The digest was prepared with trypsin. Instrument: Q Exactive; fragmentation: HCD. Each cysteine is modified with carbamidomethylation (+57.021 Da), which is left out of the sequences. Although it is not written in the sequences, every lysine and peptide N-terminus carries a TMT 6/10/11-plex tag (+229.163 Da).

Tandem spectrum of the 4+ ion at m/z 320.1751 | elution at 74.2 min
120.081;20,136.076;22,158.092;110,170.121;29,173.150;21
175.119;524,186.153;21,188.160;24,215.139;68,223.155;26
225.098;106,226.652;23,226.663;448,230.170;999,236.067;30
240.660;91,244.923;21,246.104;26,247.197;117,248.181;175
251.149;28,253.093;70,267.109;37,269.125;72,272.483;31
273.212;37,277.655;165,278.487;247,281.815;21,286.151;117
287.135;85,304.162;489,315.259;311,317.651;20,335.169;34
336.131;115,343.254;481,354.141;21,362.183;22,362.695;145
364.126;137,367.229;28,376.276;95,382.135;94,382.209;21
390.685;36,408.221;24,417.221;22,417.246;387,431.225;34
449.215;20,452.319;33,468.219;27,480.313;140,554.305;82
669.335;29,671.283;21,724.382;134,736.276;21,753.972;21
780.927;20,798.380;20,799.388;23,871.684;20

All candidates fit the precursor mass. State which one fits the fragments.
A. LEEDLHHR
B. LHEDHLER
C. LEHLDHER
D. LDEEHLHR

It's B: LHEDHLER. Looking at matched b and y ions, we get 3 for A, 15 for B, 6 for C and 3 for D.

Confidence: 99%
Marked peaks:
y1+	175.119
y2+	304.162
y3+	417.246
y4+	554.305
y4++	277.655
y5+	669.335
y5++	335.169
y6+	798.380
y7++	468.219
b1+	343.254
b2+	480.313
b2++	240.660
b4+	724.382
b4++	362.695
b5++	431.225
y1-NH3+	158.092
y2-H2O+	286.151
y2-NH3+	287.135
y6-H2O++	390.685
a1+	315.259
a2+	452.319
internal HL-CO	223.155
internal DH-CO	225.098
internal HL	251.149
internal DH	253.093
internal HE	267.109
internal HED-H2O	364.126
internal HED	382.135
tag ion	230.170